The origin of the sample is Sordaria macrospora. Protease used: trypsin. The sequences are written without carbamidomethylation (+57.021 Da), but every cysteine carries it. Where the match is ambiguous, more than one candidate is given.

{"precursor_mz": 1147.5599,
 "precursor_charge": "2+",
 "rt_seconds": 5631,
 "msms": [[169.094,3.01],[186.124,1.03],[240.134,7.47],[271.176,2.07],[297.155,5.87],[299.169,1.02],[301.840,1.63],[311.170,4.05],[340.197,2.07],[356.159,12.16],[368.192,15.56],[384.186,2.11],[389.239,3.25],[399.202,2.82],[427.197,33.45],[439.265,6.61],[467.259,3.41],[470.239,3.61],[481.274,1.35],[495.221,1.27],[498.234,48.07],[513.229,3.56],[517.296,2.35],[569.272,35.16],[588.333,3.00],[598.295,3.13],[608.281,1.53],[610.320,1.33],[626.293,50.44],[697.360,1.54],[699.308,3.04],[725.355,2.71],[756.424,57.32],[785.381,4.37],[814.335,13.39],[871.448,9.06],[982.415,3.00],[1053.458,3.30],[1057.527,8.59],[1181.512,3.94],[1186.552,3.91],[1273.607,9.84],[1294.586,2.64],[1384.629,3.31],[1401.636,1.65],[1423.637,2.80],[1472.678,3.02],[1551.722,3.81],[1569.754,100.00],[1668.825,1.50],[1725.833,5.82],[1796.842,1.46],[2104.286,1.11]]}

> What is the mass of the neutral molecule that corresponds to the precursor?
2293.105 Da. Working: subtract the proton mass 1.00728 from the m/z, then multiply by 2.

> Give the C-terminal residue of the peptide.
Lysine, K.

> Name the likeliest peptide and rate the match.
(pyro)-QFPAAAGVPAQSEWDPAAQLEK [0.99]

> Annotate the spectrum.
240.134 int(PAA)
297.155 int(PAQ)
299.169 int(AAGV)
311.170 int(PAAA)
356.159 b3
368.192 int(PAAQ)
384.186 int(PAQS)
389.239 y3
399.202 a4
427.197 b4
467.259 int(PAAAGV)
470.239 a5
481.274 int(PAAQL)
498.234 b5
513.229 int(PAQSE)
517.296 y4
569.272 b6
588.333 y5
598.295 a7
608.281 b7-H2O
610.320 int(PAAQLE)
626.293 b7
697.360 a8
699.308 int(PAQSEW)
725.355 b8
756.424 y7
785.381 y14^2
871.448 y8
1057.527 y9
1273.607 y11
1384.629 y12-NH3
1472.678 y13
1551.722 y14-H2O
1569.754 y14
1668.825 y15
1725.833 y16

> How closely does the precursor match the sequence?
By calculation the m/z is 1147.5580, which means an error of +1.6 ppm.